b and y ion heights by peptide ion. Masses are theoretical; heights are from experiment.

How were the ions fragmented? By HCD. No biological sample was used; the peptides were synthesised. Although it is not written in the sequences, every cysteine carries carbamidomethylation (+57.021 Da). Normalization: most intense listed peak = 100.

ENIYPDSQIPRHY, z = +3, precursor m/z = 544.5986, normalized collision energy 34
182.081 : 7 [y_1]
244.093 : 50 [b_2]
286.651 : 2 [y_4 2+]
319.140 : 10 [y_2]
343.193 : 1 [y_5 2+]
357.177 : 11 [b_3]
407.222 : 1 [y_6 2+]
450.738 : 13 [y_7 2+]
475.241 : 18 [y_3]
508.251 : 7 [y_8 2+]
520.240 : 1 [b_4]
556.778 : 88 [y_9 2+]
572.294 : 100 [y_4]
638.309 : 18 [y_10 2+]
685.378 : 18 [y_5]
813.437 : 7 [y_6]
900.469 : 22 [y_7]
1015.496 : 20 [y_8]
1112.548 : 11 [y_9]
1275.612 : 1 [y_10]

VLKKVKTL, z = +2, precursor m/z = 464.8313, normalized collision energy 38
132.102 : 29 [y_1]
213.160 : 24 [b_2]
233.150 : 47 [y_2]
348.760 : 11 [b_6 2+]
358.755 : 44 [y_6 2+]
361.245 : 56 [y_3]
415.297 : 40 [y_7 2+]
460.313 : 29 [y_4]
469.350 : 37 [b_4]
568.418 : 30 [b_5]
588.408 : 92 [y_5]
716.503 : 100 [y_6]
829.587 : 16 [y_7]

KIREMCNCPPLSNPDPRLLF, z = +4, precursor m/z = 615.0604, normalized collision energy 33
166.086 : 15 [y_1]
242.186 : 1 [b_2]
279.170 : 1 [y_2]
311.486 : 1 [b_7 3+]
323.208 : 2 [y_5 2+]
364.830 : 3 [b_8 3+]
397.181 : 1 [b_9 3+]
398.287 : 1 [b_3]
409.704 : 1 [b_6 2+]
429.248 : 21 [y_7 2+]
429.532 : 1 [b_10 3+]
466.726 : 4 [b_7 2+]
467.226 : 3 [b_11 3+]
486.269 : 1 [y_8 2+]
496.237 : 1 [b_12 3+]
546.741 : 49 [b_8 2+]
548.355 : 1 [y_4]
595.267 : 22 [b_9 2+]
643.794 : 9 [b_10 2+]
645.408 : 100 [y_5]
658.370 : 1 [b_5]
700.336 : 9 [b_11 2+]
743.852 : 6 [b_12 2+]
760.435 : 3 [y_6]
800.873 : 6 [b_13 2+]
857.488 : 8 [y_7]
932.444 : 2 [b_7]
971.531 : 1 [y_8]
1058.563 : 1 [y_9]
1092.475 : 3 [b_8]

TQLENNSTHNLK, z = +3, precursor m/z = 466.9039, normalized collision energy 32
147.113 : 43 [y_1]
230.114 : 100 [b_2]
260.197 : 9 [y_2]
343.198 : 7 [b_3]
350.193 : 13 [y_6 2+]
374.240 : 24 [y_3]
407.214 : 9 [y_7 2+]
464.236 : 49 [y_8 2+]
472.240 : 7 [b_4]
528.757 : 37 [y_9 2+]
585.299 : 99 [y_10 2+]
586.283 : 33 [b_5]
612.346 : 29 [y_5]
699.378 : 32 [y_6]
813.421 : 22 [y_7]
927.464 : 42 [y_8]
1056.507 : 13 [y_9]

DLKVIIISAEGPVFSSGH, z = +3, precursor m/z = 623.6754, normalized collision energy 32
156.077 : 100 [y_1]
213.098 : 20 [y_2]
229.118 : 8 [b_2]
300.130 : 20 [y_3]
357.213 : 9 [b_3]
365.680 : 44 [y_7 2+]
387.162 : 50 [y_4]
394.190 : 20 [y_8 2+]
441.787 : 5 [b_8 2+]
456.282 : 16 [b_4]
534.231 : 71 [y_5]
569.366 : 44 [b_5]
633.299 : 21 [y_6]
682.450 : 69 [b_6]
730.352 : 57 [y_7]
787.373 : 71 [y_8]
795.534 : 21 [b_7]
882.566 : 14 [b_8]
916.416 : 22 [y_9]
953.603 : 9 [b_9]
1074.485 : 13 [y_11]
1139.667 : 7 [b_11]

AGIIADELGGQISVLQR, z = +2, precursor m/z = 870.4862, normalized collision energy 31
175.119 : 21 [y_1]
242.150 : 44 [b_3]
303.178 : 13 [y_2]
355.234 : 13 [b_4]
416.262 : 28 [y_3]
426.271 : 5 [b_5]
515.330 : 8 [y_4]
602.362 : 29 [y_5]
670.341 : 16 [b_7]
715.446 : 19 [y_6]
749.915 : 4 [y_14 2+]
783.425 : 8 [b_8]
840.446 : 4 [b_9]
843.505 : 6 [y_7]
900.526 : 29 [y_8]
957.548 : 100 [y_9]
1025.526 : 6 [b_11]
1070.632 : 39 [y_10]
1199.674 : 23 [y_11]
1314.701 : 31 [y_12]
1385.738 : 46 [y_13]
1498.822 : 7 [y_14]

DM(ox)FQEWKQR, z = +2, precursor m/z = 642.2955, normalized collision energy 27
175.119 : 34 [y_1]
263.070 : 83 [b_2]
303.178 : 48 [y_2]
410.138 : 22 [b_3]
431.272 : 41 [y_3]
437.730 : 12 [y_6 2+]
511.264 : 89 [y_7 2+]
538.197 : 15 [b_4]
555.240 : 2 [b_8 2+]
584.782 : 100 [y_8 2+]
617.352 : 79 [y_4]
667.239 : 26 [b_5]
746.394 : 83 [y_5]
853.319 : 8 [b_6]
874.453 : 66 [y_6]
981.413 : 2 [b_7]
1021.521 : 83 [y_7]
1109.472 : 9 [b_8]

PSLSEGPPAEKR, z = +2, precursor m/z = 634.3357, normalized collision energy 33
175.119 : 15 [y_1]
185.092 : 36 [b_2]
298.176 : 16 [b_3]
303.214 : 25 [y_2]
349.203 : 5 [y_6 2+]
377.714 : 7 [y_7 2+]
385.208 : 10 [b_4]
432.257 : 3 [y_3]
442.235 : 4 [y_8 2+]
485.751 : 13 [y_9 2+]
503.294 : 2 [y_4]
514.251 : 9 [b_5]
542.293 : 18 [y_10 2+]
571.272 : 5 [b_6]
585.809 : 20 [y_11 2+]
600.346 : 12 [y_5]
697.399 : 65 [y_6]
754.421 : 100 [y_7]
836.415 : 1 [b_9]
883.463 : 35 [y_8]
965.457 : 4 [b_10]
970.495 : 85 [y_9]
1083.579 : 27 [y_10]
1093.552 : 2 [b_11]
1170.611 : 26 [y_11]

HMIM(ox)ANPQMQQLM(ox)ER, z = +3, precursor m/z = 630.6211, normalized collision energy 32
175.119 : 14 [y_1]
265.117 : 11 [b_4 2+]
269.107 : 19 [b_2]
304.162 : 17 [y_2]
357.657 : 15 [b_6 2+]
382.191 : 20 [b_3]
406.183 : 23 [b_7 2+]
451.197 : 15 [y_3]
529.226 : 27 [b_4]
535.733 : 5 [b_9 2+]
564.281 : 27 [y_4]
588.779 : 33 [y_9 2+]
600.263 : 24 [b_5]
692.340 : 33 [y_5]
714.306 : 100 [b_6]
820.398 : 45 [y_6]
939.418 : 16 [b_8]
951.439 : 45 [y_7]
1070.458 : 4 [b_9]
1079.497 : 6 [y_8]
1176.550 : 7 [y_9]